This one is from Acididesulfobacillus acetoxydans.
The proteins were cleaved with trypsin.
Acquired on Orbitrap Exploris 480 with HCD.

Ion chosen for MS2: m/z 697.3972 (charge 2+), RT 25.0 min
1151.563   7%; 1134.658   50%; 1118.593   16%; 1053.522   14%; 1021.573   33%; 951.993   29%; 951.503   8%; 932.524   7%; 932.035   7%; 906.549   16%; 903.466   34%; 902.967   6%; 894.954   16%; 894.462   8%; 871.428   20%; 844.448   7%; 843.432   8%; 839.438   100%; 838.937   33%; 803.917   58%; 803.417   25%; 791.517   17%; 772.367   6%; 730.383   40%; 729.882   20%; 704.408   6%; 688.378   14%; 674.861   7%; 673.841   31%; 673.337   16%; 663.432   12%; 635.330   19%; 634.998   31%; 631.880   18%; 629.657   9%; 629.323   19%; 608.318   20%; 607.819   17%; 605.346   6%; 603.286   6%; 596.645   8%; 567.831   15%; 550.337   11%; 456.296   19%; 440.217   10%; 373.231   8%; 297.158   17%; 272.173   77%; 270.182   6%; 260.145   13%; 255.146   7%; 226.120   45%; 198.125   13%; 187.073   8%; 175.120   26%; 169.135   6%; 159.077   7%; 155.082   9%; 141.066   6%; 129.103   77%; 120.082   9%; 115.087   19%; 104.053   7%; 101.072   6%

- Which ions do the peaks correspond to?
  175.120 y1 +R | 550.337 y4 +YLV | 791.517 y6 +KL | 906.549 y7 +D | 1021.573 y8 +D | 1134.658 y9 +L | 567.831 y9(2+) | 631.880 y10(2+) +K | 260.145 b2 +MK | 373.231 b3 +L | 603.286 b5 +DD | 104.053 immonium M

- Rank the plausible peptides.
  MKLDDKLYLVR
Estimated confidence: 0.90